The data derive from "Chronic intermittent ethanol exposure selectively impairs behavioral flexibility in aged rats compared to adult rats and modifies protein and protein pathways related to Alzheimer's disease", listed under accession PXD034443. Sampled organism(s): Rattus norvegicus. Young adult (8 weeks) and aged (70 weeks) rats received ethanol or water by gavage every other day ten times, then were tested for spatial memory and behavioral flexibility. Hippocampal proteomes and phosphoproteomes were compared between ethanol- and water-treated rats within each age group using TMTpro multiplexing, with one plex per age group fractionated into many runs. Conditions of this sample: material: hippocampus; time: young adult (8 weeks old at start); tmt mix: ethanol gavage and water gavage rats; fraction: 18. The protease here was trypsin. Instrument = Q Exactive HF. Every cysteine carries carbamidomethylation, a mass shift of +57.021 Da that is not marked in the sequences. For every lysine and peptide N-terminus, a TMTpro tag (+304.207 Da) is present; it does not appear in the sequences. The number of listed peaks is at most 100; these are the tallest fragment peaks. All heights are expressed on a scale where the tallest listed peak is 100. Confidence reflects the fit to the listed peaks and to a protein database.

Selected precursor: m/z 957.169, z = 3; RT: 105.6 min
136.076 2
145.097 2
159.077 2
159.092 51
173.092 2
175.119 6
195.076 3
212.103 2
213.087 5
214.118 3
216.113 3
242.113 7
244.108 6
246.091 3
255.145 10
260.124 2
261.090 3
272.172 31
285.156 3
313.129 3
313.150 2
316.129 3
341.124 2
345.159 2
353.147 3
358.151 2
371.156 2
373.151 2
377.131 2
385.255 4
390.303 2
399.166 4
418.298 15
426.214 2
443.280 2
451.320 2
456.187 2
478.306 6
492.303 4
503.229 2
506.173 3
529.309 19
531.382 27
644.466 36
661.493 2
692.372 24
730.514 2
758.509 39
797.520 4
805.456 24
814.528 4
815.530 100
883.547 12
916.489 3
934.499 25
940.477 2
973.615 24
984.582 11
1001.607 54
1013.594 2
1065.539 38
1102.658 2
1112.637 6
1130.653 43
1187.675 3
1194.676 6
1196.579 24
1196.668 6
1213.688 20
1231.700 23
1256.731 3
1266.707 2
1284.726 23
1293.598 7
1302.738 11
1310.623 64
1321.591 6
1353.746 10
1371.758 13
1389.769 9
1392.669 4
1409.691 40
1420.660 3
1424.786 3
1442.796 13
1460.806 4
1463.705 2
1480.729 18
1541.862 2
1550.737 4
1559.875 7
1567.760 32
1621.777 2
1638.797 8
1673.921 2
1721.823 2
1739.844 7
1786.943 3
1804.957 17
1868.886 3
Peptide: LLLNGWETASAVNMMELYSGLPR
Conf.: 99%
Modifications: only the fixed ones
Monoisotopic mass: 2868.4839 Da
Share of listed intensity explained: 91%
Bond coverage: 21 of 22
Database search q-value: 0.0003
Protein match: Leucine carboxyl methyltransferase 1 (Lcmt1, Q6P4Z6)
Location: 266-288
Protein's organism: Rattus norvegicus
Explained peaks: 175.119 is y1 +R | 272.172 is y2 +P | 385.255 is y3 +L | 529.309 is y5 +SG | 692.372 is y6 +Y | 805.456 is y7 +L | 934.499 is y8 +E | 1065.539 is y9 +M | 1196.579 is y10 +M | 1310.623 is y11 +N | 1409.691 is y12 +V | 1480.729 is y13 +A | 1567.760 is y14 +S | 1638.797 is y15 +A | 1739.844 is y16 +T | 1868.886 is y17 +E | 418.298 is b1 +L | 531.382 is b2 +L | 644.466 is b3 +L | 758.509 is b4 +N | 815.530 is b5 +G | 1001.607 is b6 +W | 1130.653 is b7 +E | 1231.700 is b8 +T | 1302.738 is b9 +A | 1389.769 is b10 +S | 1460.806 is b11 +A | 1559.875 is b12 +V | 1673.921 is b13 +N | 1804.957 is b14 +M | 255.145 is y2-NH3 | 916.489 is y8-H2O | 1293.598 is y11-NH3 | 1392.669 is y12-NH3 | 1463.705 is y13-NH3 | 1550.737 is y14-NH3 | 1621.777 is y15-NH3 | 1721.823 is y16-H2O | 797.520 is b5-H2O | 984.582 is b6-NH3 | 1112.637 is b7-H2O | 1213.688 is b8-H2O | 1284.726 is b9-H2O | 1371.758 is b10-H2O | 1442.796 is b11-H2O | 1541.862 is b12-H2O | 1786.943 is b14-H2O | 390.303 is a1 | 730.514 is a4 | 973.615 is a6 | 1102.658 is a7 | 145.097 is int TA-CO | 159.077 is int AS | 173.092 is int TA | 214.118 is int VN | 216.113 is int GW-CO | 242.113 is int TAS-H2O | 244.108 is int GW | 246.091 is int NM | 260.124 is int TAS | 261.090 is int ME | 285.156 is int LNG | 316.129 is int WE | 345.159 is int VNM | 358.151 is int NGW | 373.151 is int GWE | 377.131 is int NMM | 506.173 is int NMME | 136.076 is immonium Y | 159.092 is immonium W